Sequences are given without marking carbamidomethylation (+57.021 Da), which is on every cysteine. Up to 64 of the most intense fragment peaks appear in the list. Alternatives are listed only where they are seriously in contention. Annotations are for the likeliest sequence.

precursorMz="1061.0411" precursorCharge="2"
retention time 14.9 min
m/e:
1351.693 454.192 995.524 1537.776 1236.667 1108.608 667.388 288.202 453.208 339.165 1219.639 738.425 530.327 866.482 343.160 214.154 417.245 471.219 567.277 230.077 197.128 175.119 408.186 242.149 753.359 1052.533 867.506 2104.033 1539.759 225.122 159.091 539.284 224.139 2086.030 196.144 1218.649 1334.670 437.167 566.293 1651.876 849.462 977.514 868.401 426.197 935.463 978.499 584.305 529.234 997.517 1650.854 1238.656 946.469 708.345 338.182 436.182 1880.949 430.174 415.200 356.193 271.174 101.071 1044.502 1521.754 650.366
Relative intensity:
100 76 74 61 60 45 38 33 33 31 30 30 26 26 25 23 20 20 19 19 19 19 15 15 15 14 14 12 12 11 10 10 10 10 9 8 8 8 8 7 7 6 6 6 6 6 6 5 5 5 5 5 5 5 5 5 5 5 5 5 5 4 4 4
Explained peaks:
ion	m/z
y1 +R	175.119
y2 +L	288.202
y3 +E	417.245
y4 +L	530.327
y5 +H	667.388
y6 +A	738.425
y7 +Q	866.482
y8 +E	995.524
y9 +I	1108.608
y10 +Q	1236.667
y11 +D	1351.693
y12 +W	1537.776
y13 +L	1650.854
b2 +QL	242.149
b3 +N	356.193
b4 +D	471.219
b5 +L	584.305
y2-17	271.174
y5-17	650.366
y7-17	849.462
y8-18	977.514
y8-17	978.499
y10-18	1218.649
y10-17	1219.639
y11-17	1334.670
b2-18	224.139
b2-17	225.122
b3-18	338.182
b3-17	339.165
b4-18	453.208
b4-17	454.192
b5-18	566.293
b5-17	567.277
b6-17	753.359
a1	101.071
a2	214.154
prec-17^2	1052.533
internal-ND	230.077
internal-LND	343.160
internal-DLW	415.200
internal-WDQ	430.174
imm. W	159.091
Candidates, best first:
* QLNDLWDQIEQAHLELR: 0.99
Modifications: none
Molecular formula: C93H145N27O30
Calculated mass: 2120.0651 Da
Mass error: +1.2 ppm

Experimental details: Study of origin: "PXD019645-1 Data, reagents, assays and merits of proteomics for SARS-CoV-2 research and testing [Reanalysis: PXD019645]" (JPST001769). Protein cleavage by trypsin. MS/MS acquired on Orbitrap Fusion Lumos.